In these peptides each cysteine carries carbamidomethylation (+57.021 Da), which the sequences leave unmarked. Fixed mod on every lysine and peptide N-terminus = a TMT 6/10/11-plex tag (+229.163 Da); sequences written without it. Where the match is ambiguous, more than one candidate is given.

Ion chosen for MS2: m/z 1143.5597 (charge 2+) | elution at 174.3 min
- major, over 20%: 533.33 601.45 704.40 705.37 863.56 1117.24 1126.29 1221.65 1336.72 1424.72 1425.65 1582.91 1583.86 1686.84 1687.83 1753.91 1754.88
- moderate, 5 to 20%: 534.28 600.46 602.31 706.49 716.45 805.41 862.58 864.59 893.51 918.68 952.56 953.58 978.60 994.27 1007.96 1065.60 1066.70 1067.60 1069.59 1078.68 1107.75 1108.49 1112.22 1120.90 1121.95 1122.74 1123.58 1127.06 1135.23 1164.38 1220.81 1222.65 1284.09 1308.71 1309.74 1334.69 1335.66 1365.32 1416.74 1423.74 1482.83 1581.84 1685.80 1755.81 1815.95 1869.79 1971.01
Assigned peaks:
y5+	601.45
y6+ +D	716.45
y7+ +F	863.56
y8+ +D	978.60
y11+ +GGE	1221.65
y12+ +L	1334.69
y14+ +TF	1582.91
y16+ +GD	1754.88
b5+	704.40
b6+ +T	805.41
b7+ +F	952.56
b8+ +L	1065.60
b9+ +G	1122.74
b11+ +GE	1308.71
b12+ +D	1423.74
b14+ +FD	1685.80
a17+	1971.01
y5+ M+1	602.31
y7+ M+1	864.59
b9+ M+1	1123.58
y11+ M+1	1222.65
b11+ M+1	1309.74
y14+ M+1	1583.86
y16+ M+1	1755.81
First choice: STNGDTFLGGEDFDQ(+0.98)ALLR (90%)
Modifications: deamidation on Q15 | Chemical formula: C96[13C]4H153N24[15N]O36 | Mass error: +1.5 ppm | Explained intensity: 45% | Bond coverage: 10 of 18 | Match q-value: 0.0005 | Protein match: Stress-70 protein, mitochondrial (HSPA9, P38646) | Protein positions: 266-284 | Taxon: Homo sapiens | Measured neutral mass: 2285.105 Da

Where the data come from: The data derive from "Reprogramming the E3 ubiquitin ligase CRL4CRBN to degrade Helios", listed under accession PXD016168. The origin of the sample is Homo sapiens. Sample details: run type: fraction series; strain: Jurkat; material: cells; health: T-cell acute lymphoblastic leukemia cell line; time: 4 hours; tmt channels: vehicle (DMSO) x3, ALV1 1 µM, ALV2 1 µM; fraction: 15. The protein sample was treated with trypsin for digestion. MS instrument: Orbitrap Fusion Lumos | fragmentation: CID. Fragment masses are of low resolution, good to about 0.5 m/z.